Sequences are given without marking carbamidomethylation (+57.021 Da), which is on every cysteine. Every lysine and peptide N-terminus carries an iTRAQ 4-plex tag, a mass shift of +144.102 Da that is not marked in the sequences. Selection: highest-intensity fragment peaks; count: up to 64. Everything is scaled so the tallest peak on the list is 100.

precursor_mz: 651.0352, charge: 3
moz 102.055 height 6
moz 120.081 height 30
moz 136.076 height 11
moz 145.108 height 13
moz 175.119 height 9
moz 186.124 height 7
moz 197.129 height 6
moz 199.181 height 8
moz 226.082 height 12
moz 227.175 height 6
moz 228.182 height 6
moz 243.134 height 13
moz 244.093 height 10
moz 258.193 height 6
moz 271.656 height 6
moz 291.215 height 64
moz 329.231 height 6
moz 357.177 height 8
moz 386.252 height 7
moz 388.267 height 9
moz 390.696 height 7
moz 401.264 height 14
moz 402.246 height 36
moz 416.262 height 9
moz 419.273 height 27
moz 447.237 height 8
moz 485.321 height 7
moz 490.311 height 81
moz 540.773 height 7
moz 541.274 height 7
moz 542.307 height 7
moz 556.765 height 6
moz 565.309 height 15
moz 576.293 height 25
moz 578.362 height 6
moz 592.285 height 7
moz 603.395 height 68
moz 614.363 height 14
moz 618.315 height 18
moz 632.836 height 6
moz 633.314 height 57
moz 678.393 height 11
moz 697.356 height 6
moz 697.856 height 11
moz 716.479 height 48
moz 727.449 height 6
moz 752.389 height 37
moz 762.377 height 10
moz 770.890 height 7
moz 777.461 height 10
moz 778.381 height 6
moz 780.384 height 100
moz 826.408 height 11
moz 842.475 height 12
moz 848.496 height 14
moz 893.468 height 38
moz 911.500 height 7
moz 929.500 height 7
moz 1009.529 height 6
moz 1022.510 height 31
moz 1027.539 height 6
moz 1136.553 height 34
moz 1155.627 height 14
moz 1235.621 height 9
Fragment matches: 291.215 y1, 419.273 y2, 490.311 y3, 603.395 y4, 716.479 y5, 565.309 y14+++, 258.193 b1, 329.231 b2, 416.262 b3, 576.293 b4, 633.314 b5, 780.384 b6, 893.468 b7, 1022.510 b8, 1136.553 b9, 1235.621 b10, 401.264 y2-H2O, 402.246 y2-NH3, 762.377 b6-H2O, 388.267 a3, 752.389 a6, 199.181 int. IL-CO, 226.082 int. EN-H2O, 227.175 int. IL, 243.134 int. LE, 244.093 int. EN, 357.177 int. LEN, 102.055 imm(E), 120.081 imm(F), 145.108 intact tag
Interpretation: LASCGFLENVILAQK
Certainty: 99%
Mods: only the fixed ones; Monoisotopic mass: 1950.0852 Da; Intensity explained: 74%; Bonds covered: 14 of 14; Observed mass: 1950.084 Da; Residues whose order the peaks leave open: none

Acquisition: Species of origin: Mus musculus. Recorded for this sample: material: sperm; itraq mix: Cmtm4 knockout and wild type. Protease for the digest: trypsin. The peptides were measured on Q Exactive.